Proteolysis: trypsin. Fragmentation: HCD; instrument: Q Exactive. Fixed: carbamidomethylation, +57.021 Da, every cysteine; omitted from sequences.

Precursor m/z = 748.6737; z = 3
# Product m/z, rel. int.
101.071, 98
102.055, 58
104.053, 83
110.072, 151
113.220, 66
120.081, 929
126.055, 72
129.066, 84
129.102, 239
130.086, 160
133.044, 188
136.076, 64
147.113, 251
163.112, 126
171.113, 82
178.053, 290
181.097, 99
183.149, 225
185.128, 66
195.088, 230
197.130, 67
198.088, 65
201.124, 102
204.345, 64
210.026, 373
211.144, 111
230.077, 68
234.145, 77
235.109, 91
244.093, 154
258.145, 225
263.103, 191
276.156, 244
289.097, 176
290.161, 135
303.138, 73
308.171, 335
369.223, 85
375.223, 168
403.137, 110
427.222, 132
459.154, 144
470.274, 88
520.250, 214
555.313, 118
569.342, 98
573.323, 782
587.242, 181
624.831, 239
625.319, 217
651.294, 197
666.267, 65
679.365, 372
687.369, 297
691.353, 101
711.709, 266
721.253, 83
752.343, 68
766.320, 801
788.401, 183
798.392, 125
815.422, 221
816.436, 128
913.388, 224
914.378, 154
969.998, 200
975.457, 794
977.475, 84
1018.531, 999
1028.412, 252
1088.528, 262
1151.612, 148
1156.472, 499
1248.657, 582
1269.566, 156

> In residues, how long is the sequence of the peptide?
The peptide is 19 residues long.

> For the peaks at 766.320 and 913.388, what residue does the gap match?
The interval measures 147.068 and matches phenylalanine (F), residue mass 147.068.

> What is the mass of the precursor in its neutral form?
Multiplying (m/z − 1.00728) by 3 gives a neutral mass of 2242.999 Da.

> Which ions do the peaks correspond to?
147.113 = y1 +K, 276.156 = y2 +E, 375.223 = y3 +V, 573.323 = y5 +PT, 687.369 = y6 +N, 815.422 = y7 +Q, 975.457 = y8 +C, 1088.528 = y9 +L, 195.088 = b2 +HG, 308.171 = b3 +L, 520.250 = b5 +PD, 651.294 = b6 +M, 766.320 = b7 +D, 913.388 = b8 +F, 1028.412 = b9 +D, 1156.472 = b10 +Q, 1269.566 = b11 +L, 129.102 = y1-H2O, 130.086 = y1-NH3, 258.145 = y2-H2O, 555.313 = y5-H2O, 798.392 = y7-NH3, 290.161 = b3-H2O, 171.113 = internal GL, 183.149 = internal LP-CO, 201.124 = internal TV, 211.144 = internal LP, 235.109 = internal DF-CO, 244.093 = internal DQ, 263.103 = internal DF, 289.097 = internal CQ, 403.137 = internal CQN, 427.222 = internal PTVE, 459.154 = internal PDMD, 721.253 = internal PDMDFD, 101.071 = immonium Q, 102.055 = immonium E, 104.053 = immonium M, 110.072 = immonium H, 120.081 = immonium F, 133.044 = immonium C(cam)

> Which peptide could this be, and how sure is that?
1. HGLPDMDFDQLCQNPTVEK (prob. 99%)